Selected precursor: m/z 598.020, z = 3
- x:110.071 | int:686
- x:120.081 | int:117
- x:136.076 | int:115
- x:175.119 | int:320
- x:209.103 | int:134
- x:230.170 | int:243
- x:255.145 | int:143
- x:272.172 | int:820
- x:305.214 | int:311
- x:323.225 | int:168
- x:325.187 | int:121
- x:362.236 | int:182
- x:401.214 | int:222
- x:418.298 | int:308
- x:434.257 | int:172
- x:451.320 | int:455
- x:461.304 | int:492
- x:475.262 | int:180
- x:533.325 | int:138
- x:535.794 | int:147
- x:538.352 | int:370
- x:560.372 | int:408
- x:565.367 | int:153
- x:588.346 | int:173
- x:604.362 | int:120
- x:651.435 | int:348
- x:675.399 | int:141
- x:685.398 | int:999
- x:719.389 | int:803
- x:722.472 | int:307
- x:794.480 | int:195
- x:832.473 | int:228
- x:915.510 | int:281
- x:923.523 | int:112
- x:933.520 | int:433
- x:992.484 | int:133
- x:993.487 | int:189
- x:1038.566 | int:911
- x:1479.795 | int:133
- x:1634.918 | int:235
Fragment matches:
imm(H): 110.071
tag ion: 305.214
b_1: 434.257
y_1: 451.320
b_2: 533.325
b_7²⁺: 535.794
y_2: 538.352
b_3: 604.362
y_3: 651.435
b_4: 719.389
y_4: 722.472
b_5: 832.473
b_6-H2O: 915.510
b_6: 933.520
Matches: {"[TMTpro]-EVADITHALSK[TMTpro]": 0.99}
Mods: a TMTpro tag on the N-terminus and a TMTpro tag on K11
Formula: C67[13C]14H136N16[15N]4O24
Calculated mass: 1791.0387 Da
Matched intensity: 40%
Neutral mass: 1791.038 Da
Stretches of unproven order: none

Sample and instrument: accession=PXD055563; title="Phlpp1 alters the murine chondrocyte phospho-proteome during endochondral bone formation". Origin (species): Mus musculus. Experimental condition: material: chondrocytes; extract: total protein (unenriched); fraction: 06. enzyme=trypsin. MS instrument: Orbitrap Fusion Lumos.